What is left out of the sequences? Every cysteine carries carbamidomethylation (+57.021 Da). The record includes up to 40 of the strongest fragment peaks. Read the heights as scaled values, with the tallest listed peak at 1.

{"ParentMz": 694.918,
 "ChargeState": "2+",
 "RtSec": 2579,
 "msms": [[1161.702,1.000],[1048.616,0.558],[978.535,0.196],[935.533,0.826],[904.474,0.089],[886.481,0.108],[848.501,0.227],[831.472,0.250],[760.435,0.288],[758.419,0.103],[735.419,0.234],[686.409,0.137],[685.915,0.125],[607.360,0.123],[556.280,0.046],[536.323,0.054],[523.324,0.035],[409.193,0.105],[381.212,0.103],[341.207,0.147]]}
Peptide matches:
1. QVLLSLQAFTLR	secure
Mods: none
Formula: C64H109N17O17
Theoretical neutral mass: 1387.8187 Da
Matched intensity: 75%
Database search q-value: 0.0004
Measured neutral mass: 1387.821 Da
Order not fixed by the main ion series: Q1-V2, F9-R12
Fragment annotation: 536.32 y4, 607.36 y5, 735.42 y6, 848.50 y7, 935.53 y8, 1048.62 y9, 1161.70 y10, 831.47 y7-NH3, 523.32 b5-H2O, 685.92 parent-H2O 2+, 686.41 parent-NH3 2+

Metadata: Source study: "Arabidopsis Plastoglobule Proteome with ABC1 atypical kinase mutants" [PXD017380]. The biological material was derived from Arabidopsis thaliana. Sample conditions: strain: Col-0; time: 2.5 weeks growth; medium: soil, 16 hour photoperiod. The protein sample was treated with trypsin for digestion. The experiment used Q Exactive as its mass spectrometer.